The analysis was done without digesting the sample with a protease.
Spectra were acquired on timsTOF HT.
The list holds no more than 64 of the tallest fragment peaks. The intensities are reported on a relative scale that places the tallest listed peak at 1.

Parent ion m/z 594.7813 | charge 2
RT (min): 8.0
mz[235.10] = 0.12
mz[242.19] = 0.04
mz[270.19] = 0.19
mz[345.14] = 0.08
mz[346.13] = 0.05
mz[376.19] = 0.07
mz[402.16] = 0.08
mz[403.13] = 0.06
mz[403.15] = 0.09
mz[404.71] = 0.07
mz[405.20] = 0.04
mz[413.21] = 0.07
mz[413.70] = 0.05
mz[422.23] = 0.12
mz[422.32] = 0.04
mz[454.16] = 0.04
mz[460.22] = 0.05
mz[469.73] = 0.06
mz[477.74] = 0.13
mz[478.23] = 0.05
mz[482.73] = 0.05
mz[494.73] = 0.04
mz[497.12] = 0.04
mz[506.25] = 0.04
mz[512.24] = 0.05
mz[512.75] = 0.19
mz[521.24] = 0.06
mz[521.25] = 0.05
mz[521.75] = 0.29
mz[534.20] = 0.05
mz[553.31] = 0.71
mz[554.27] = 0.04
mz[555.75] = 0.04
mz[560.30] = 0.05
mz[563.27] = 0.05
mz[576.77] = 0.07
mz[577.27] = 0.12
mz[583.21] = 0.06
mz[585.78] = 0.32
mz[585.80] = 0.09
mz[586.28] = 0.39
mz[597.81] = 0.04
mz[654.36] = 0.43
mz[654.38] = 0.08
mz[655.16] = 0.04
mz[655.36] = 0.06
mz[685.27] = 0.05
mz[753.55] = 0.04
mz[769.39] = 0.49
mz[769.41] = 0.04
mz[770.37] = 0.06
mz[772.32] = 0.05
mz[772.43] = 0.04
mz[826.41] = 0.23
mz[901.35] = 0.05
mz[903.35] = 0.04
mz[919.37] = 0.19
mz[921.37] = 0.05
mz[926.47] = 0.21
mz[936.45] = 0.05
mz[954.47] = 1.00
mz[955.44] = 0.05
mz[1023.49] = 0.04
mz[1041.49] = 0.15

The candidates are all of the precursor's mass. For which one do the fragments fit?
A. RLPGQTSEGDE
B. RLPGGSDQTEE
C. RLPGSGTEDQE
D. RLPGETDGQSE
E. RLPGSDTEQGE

The peptide is RLPGETDGQSE (D). The number of matched b and y ions is 5 for A, 4 for B, 4 for C, 12 for D and 4 for E.

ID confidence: very high, 99%
Matched peaks:
- 954.47: b9
- 553.31: b5
- 769.39: b7
- 654.36: b6
- 586.28: prec-NH3^2+
- 585.78: prec-H2O^2+
- 826.41: b8
- 926.47: a9
- 270.19: b2
- 919.37: y9
- 512.75: b10-NH3^2+
- 1041.49: b10
- 477.74: b9^2+
- 235.10: y2
- 403.15: y4-NH3
- 345.14: y3-H2O
- 402.16: y4-H2O
- 376.19: b7-H2O^2+
- 346.13: y3-NH3
- 512.24: b10-H2O^2+
- 936.45: b9-H2O
- 521.25: b10^2+
- 901.35: y9-H2O
- 413.70: b8^2+
- 242.19: a2
- 1023.49: b10-H2O